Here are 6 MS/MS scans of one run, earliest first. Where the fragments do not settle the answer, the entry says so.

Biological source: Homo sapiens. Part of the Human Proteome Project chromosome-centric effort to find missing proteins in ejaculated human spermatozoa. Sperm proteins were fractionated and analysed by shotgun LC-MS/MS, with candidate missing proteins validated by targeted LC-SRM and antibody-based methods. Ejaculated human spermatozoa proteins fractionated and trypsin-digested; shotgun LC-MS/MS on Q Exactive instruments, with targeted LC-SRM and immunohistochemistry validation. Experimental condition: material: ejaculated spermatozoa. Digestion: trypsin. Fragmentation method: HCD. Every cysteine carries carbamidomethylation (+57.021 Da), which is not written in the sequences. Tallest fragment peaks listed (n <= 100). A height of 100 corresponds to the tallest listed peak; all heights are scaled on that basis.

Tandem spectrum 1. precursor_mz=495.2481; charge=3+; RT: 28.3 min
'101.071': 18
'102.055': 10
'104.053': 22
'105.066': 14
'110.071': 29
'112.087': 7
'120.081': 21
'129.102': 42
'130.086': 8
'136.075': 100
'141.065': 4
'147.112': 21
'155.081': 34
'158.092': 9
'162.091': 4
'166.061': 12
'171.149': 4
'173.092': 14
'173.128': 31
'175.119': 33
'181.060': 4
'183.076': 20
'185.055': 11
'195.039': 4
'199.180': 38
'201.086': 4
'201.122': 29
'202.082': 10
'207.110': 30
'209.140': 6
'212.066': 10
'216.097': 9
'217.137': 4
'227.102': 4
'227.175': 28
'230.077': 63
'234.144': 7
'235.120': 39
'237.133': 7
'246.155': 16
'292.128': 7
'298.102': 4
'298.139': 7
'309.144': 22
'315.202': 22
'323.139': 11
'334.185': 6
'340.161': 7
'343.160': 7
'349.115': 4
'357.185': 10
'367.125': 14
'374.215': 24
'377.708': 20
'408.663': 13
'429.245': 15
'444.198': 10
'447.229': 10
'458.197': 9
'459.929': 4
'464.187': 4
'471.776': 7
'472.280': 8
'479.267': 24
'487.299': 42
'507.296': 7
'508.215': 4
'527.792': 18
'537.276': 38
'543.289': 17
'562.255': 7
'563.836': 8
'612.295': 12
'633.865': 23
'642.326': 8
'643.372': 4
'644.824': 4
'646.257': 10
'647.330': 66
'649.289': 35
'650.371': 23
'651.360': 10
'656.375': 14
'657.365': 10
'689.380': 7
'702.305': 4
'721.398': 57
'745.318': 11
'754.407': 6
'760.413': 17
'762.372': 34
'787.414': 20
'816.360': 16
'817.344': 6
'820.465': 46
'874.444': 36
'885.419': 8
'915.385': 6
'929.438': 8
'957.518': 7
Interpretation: Q[+0.9840]ADNPHVALYQAR, probability 98%
Ions assigned: y1 (175.119); y2 (246.155); y3 (374.215); y4 (537.276); y6 (721.398); y7 (820.465); y8 (957.518); y8++ (479.267); y9++ (527.792); y11++ (642.326); b2 (201.086); y1-NH3 (158.092); y3-NH3 (357.185); b2-H2O (183.076); b3-H2O (298.102); b6-H2O (646.257); b7-H2O (745.318); b8-H2O (816.360); b8-NH3 (817.344); b9-H2O (929.438); a1 (102.055); a2 (173.092); int. PHV (334.185); int. DNPH (464.187); immonium Q (101.071); immonium H (110.071); immonium R-NH3 (112.087); immonium Y (136.075)
Likely interfering peptide: ISMINNPAK (2+), giving y1 (147.112); b2 (201.122); y3 (315.202); y4 (429.245); y5 (543.289); y6 (656.375); y7 (787.414); y8 (874.444)

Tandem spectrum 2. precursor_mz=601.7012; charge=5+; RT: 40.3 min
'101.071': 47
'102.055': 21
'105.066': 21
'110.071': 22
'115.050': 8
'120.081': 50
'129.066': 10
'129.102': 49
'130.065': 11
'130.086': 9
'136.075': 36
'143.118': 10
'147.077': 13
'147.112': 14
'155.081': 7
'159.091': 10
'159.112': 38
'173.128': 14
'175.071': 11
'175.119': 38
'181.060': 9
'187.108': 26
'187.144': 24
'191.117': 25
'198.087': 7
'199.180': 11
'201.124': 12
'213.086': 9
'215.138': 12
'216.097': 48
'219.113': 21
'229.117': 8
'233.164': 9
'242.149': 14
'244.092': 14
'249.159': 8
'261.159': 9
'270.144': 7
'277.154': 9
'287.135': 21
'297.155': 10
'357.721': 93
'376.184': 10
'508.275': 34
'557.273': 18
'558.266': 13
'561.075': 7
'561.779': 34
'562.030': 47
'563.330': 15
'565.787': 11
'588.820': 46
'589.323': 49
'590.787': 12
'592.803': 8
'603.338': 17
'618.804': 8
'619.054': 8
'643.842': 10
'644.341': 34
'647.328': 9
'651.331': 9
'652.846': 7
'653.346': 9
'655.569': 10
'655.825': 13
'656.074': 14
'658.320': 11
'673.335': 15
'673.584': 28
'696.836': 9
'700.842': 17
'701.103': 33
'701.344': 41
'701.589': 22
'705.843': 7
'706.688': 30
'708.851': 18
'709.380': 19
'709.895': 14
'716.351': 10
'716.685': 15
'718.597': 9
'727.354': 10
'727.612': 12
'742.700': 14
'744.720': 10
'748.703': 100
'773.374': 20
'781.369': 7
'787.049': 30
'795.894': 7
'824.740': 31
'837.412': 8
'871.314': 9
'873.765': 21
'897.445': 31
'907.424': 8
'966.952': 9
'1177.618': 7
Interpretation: VSQAFLDPSKEEKETNADWDGRPTKR, probability 99%
Ions assigned: y1 (175.119); y6++ (357.721); y7+++ (277.154); y8++ (508.275); y9++ (565.787); y11++ (658.320); y12++ (708.851); y13++ (773.374); y14++ (837.412); y18+++ (716.351); y19+++ (748.703); y20+++ (787.049); y21+++ (824.740); y22+++ (873.765); y23+++ (897.445); b2 (187.108); y9-NH3++ (557.273); b3-H2O (297.155); b11-H2O++ (592.803); a2 (159.112); int. SQA (287.135); int. FLD (376.184); immonium Q (101.071); immonium E (102.055); immonium F (120.081); immonium W (159.091); y18+++ isotope (716.685)

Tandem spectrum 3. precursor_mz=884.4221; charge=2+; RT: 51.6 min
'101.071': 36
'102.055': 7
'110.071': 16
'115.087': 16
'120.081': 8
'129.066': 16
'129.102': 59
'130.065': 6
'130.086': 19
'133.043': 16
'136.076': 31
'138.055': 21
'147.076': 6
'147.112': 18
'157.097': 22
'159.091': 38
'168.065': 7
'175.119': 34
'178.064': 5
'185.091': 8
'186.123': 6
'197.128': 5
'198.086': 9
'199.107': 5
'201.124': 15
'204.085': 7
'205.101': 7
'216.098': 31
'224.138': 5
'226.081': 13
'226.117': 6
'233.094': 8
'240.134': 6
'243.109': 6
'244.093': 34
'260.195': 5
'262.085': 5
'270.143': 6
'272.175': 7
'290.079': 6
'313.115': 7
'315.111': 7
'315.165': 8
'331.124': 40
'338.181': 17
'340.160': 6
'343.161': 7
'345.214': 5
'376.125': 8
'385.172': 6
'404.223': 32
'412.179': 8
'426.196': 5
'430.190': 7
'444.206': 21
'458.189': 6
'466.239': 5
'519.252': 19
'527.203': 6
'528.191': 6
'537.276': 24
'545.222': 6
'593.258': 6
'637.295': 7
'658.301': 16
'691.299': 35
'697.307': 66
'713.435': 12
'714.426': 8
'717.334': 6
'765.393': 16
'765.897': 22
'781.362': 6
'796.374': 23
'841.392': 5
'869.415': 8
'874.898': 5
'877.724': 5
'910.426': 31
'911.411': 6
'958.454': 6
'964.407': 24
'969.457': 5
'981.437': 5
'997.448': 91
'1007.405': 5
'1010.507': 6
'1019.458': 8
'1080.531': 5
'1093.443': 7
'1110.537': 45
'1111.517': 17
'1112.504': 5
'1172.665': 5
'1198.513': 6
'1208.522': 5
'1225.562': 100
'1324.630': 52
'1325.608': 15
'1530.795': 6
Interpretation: ISNQ[+0.9840]VDLSNVCAQYR, probability 75% / ISN[+0.9840]QVDLSNVCAQYR, probability 25%
Positional isomers that this scan does not fully resolve.
Ions assigned (best match): y1 (175.119); y2 (338.181); y3 (466.239); y4 (537.276); y5 (697.307); y6 (796.374); y7 (910.426); y8 (997.448); y9 (1110.537); y10 (1225.562); y11 (1324.630); b2 (201.124); b3 (315.165); b4 (444.206); b6 (658.301); y10-NH3 (1208.522); b4-H2O (426.196); b8-NH3 (841.392); int. SNQ[+0.9840]-H2O (313.115); int. SNQ[+0.9840] (331.124); int. NQ[+0.9840]V (343.161); int. SNQ[+0.9840]V (430.190); int. NQ[+0.9840]VD (458.189); immonium Q (101.071); immonium C(cam) (133.043); immonium Y (136.076)

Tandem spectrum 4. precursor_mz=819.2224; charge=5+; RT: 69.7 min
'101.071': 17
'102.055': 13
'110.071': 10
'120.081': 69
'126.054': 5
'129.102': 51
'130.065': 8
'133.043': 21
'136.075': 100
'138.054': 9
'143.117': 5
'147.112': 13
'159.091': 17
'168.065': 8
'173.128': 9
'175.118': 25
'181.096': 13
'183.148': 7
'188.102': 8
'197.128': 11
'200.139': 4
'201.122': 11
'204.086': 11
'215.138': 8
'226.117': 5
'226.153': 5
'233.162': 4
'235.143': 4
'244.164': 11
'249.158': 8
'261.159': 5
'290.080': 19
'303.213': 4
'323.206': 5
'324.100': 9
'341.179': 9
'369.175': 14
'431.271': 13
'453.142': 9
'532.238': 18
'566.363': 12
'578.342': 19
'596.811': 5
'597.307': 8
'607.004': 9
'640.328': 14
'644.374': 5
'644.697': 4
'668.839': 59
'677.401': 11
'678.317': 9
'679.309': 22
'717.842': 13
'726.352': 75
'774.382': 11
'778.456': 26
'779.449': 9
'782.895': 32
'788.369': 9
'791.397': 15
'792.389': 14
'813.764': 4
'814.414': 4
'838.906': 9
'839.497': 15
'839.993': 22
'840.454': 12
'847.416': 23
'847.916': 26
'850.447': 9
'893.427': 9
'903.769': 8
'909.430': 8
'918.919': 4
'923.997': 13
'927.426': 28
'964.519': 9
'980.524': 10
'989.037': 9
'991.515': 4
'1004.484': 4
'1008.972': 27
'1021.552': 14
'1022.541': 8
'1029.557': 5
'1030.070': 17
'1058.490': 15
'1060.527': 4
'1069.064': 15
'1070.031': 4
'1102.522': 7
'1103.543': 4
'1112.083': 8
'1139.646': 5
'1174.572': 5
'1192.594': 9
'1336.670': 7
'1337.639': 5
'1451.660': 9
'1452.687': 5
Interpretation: QSGLYFIKPLKANQQFLVYCEIDGSGNGWTVFQKR, probability 99%
Ions assigned: y1 (175.118); y2 (303.213); y3 (431.271); y4 (578.342); y5 (677.401); y6 (778.456); y8 (1021.552); y10++ (596.811); y11++ (640.328); y12 (1336.670); y12++ (668.839); y13++ (726.352); y14++ (782.895); y15++ (847.416); y16++ (927.426); y17++ (1008.972); y18++ (1058.490); b17++ (989.037); y13-NH3++ (717.842); y14-NH3++ (774.382); y15-NH3++ (838.906); y16-NH3++ (918.919); b4-NH3 (369.175); b5-NH3 (532.238); b6-H2O (678.317); b6-NH3 (679.309); b7-H2O (791.397); b7-NH3 (792.389); b16-NH3++ (923.997); b17-NH3++ (980.524); b18-NH3++ (1030.070); a1 (101.071); a2 (188.102); int. TV-CO (173.128); int. KA (200.139); int. TV (201.122); int. KP (226.153); int. FI-CO (233.162); int. FI (261.159); int. CE (290.080); int. YC (324.100); int. YCE (453.142); immonium E (102.055); immonium F (120.081); immonium C(cam) (133.043); immonium Y (136.075); immonium W (159.091); y15++ isotope (847.916)

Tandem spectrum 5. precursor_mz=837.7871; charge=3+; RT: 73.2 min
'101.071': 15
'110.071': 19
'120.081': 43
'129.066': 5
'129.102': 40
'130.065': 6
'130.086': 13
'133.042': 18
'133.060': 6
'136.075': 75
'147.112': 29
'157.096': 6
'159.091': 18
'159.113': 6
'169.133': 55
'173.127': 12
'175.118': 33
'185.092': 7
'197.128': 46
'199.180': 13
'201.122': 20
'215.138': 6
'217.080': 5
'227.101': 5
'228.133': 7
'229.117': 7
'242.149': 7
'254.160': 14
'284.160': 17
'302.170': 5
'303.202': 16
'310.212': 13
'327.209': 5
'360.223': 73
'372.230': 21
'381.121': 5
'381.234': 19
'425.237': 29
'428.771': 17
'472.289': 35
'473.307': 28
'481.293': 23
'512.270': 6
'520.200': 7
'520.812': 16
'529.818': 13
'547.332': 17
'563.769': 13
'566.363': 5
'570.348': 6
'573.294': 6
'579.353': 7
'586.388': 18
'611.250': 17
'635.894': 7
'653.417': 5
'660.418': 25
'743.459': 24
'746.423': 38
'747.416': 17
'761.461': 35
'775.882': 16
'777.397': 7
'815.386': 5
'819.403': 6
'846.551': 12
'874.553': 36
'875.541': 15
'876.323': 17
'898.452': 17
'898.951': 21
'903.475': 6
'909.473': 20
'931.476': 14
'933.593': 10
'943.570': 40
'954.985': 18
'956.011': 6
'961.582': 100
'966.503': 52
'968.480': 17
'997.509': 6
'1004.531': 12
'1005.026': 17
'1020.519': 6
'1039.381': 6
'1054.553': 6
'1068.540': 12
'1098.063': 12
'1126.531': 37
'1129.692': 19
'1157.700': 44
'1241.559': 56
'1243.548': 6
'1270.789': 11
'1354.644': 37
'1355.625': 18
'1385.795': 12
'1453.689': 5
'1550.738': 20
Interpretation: RPPPVLTLSPVLDCGYCLIGGVK, probability 99%
Ions assigned: y1 (147.112); y3 (303.202); y4 (360.223); y5 (473.307); y6 (586.388); y7 (746.423); y8 (909.473); y9 (966.503); y10 (1126.531); y10++ (563.769); y11 (1241.559); y12 (1354.644); y14++ (775.882); y15++ (819.403); b2 (254.160); b5 (547.332); b6 (660.418); b7 (761.461); b7++ (381.234); b8 (874.553); b9 (961.582); b9++ (481.293); b10++ (529.818); b11 (1157.700); b11++ (579.353); b12 (1270.789); b12++ (635.894); b13 (1385.795); y1-H2O (129.102); y1-NH3 (130.086); b7-H2O (743.459); b7-H2O++ (372.230); b8-H2O++ (428.771); b9-H2O (943.570); b9-H2O++ (472.289); b10-H2O++ (520.812); b11-H2O++ (570.348); a8 (846.551); int. GV (157.096); int. PV-CO (169.133); int. LS-CO (173.127); int. SP (185.092); int. PV (197.128); int. LS (201.122); int. LT (215.138); int. IGG (228.133); int. LD (229.117); int. SPV (284.160); int. TLS (302.170); int. PVL (310.212); int. CGY (381.121); int. PVLD (425.237); immonium C(cam) (133.042); immonium Y (136.075)

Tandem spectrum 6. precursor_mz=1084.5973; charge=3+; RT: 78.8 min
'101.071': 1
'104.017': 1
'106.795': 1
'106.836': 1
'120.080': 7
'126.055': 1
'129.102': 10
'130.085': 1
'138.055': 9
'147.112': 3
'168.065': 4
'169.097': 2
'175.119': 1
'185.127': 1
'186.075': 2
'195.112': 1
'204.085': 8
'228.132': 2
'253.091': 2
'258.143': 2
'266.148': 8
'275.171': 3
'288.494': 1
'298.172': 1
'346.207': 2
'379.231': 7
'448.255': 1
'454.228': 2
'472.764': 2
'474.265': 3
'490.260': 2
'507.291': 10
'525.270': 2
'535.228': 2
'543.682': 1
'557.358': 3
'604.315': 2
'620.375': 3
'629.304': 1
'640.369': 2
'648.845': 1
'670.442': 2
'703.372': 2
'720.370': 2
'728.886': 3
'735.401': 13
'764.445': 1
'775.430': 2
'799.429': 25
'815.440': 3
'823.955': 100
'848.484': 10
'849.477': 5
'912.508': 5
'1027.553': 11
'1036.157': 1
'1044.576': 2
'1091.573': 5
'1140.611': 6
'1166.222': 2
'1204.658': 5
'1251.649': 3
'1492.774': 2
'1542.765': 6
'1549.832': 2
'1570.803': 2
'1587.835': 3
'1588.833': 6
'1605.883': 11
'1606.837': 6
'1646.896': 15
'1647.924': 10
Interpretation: KITTIINCFINSSIPPALQIDIPVEQAQK, probability 99%
Ions assigned: y1 (147.112); y2 (275.171); y3 (346.207); y4 (474.265); y7 (799.429); y8 (912.508); y9 (1027.553); y10 (1140.611); y14 (1549.832); y14++ (775.430); y15 (1646.896); y15++ (823.955); b5 (557.358); b6 (670.442); b8++ (472.764); b9 (1091.573); b10 (1204.658); b12++ (703.372); b13 (1492.774); b14 (1605.883); y1-H2O (129.102); y1-NH3 (130.085); y2-NH3 (258.143); y8-NH3++ (448.255); y11-NH3 (1251.649); y15-NH3++ (815.440); b14-H2O (1587.835); b14-NH3 (1588.833); int. PA (169.097); int. AL (185.127); int. PP (195.112); int. IN (228.132); int. PPA (266.148); int. SIP (298.172); int. IPPA (379.231); int. PVEQ (454.228); int. PPALQ (507.291); int. INCF (535.228); int. PPALQI (620.375); immonium Q (101.071); immonium F (120.080)